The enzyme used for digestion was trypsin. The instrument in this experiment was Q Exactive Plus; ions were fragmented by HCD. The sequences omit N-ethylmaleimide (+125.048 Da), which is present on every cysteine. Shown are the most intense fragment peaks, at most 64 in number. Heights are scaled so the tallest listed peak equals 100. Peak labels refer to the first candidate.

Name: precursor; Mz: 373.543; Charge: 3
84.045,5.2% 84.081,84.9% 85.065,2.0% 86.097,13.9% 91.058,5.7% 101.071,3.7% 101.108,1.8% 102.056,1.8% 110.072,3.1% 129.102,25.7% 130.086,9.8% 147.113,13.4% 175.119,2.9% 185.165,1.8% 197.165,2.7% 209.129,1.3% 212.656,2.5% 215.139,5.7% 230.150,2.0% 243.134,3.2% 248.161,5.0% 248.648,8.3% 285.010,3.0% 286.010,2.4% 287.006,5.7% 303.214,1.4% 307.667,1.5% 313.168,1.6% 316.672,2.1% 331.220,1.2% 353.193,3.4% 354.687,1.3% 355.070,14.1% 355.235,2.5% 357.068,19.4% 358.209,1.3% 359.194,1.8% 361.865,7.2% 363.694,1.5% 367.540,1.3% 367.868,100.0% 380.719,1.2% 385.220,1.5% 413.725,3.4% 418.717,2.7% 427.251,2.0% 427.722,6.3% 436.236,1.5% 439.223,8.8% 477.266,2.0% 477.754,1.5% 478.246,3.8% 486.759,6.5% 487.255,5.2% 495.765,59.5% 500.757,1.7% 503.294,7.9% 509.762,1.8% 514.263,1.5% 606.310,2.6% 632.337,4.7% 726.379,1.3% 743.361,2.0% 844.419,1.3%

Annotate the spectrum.
| m/z | ion |
|---|---|
| 84.05 | E-H2O immonium |
| 84.08 | K-NH3 immonium |
| 86.10 | L/I immonium |
| 101.07 | Q immonium |
| 101.11 | a1 |
| 102.06 | E immonium |
| 129.10 | y1-H2O |
| 130.09 | y1-NH3 |
| 147.11 | y1 |
| 230.15 | y2-H2O |
| 248.16 | y2 |
| 248.65 | b4-NH3++ |
| 313.17 | b5-NH3++ |
| 358.21 | y3-H2O |
| 359.19 | y3-NH3 |
| 363.69 | b6-NH3++ |
| 367.54 | prec-H2O+++ |
| 367.87 | prec-NH3+++ |
| 385.22 | int IRD |
| 427.72 | b7-NH3++ |
| 436.24 | b7++ |
| 439.22 | y7++ |
| 477.27 | y4 |
| 477.75 | b8-H2O++ |
| 478.25 | b8-NH3++ |
| 486.76 | b8++ |
| 487.26 | y8-NH3++ |
| 495.77 | y8++ |
| 514.26 | int IRDE |
| 606.31 | y5 |
| 726.38 | b6-NH3 |

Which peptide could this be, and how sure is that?
KIRDETQTK 0.99

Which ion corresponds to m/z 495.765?
You are looking at y8++ at m/z 495.765, which corresponds to the last 8 residues (IRDETQTK), charge 2+.